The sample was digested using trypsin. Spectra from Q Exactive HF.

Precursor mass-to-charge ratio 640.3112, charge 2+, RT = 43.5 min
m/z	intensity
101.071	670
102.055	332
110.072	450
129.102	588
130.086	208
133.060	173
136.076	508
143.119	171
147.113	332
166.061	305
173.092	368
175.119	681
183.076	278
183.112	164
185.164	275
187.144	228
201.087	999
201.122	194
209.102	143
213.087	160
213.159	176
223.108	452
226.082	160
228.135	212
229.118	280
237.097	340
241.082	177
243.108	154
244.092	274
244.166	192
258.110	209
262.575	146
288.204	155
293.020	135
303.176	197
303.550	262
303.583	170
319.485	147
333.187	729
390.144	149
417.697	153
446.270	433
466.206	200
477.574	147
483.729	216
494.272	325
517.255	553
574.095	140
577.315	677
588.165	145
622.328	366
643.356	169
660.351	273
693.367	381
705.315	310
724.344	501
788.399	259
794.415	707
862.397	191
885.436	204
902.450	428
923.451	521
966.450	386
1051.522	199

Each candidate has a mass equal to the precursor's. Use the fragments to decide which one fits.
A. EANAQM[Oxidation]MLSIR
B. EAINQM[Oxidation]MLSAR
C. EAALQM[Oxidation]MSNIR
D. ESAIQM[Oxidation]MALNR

Pick B, EAINQM[Oxidation]MLSAR.

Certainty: almost certain, 98%
Identified fragments:
101.071,immonium Q
102.055,a1
173.092,a2
175.119,y1
183.076,b2-H2O
201.087,b2
333.187,y3
390.144,NQM[Oxidation] internal
417.697,y7-H2O(2+)
446.270,y4
483.729,y8(2+)
577.315,y5
660.351,y6-CH4SO
724.344,y6
902.450,y8-CH4SO
966.450,y8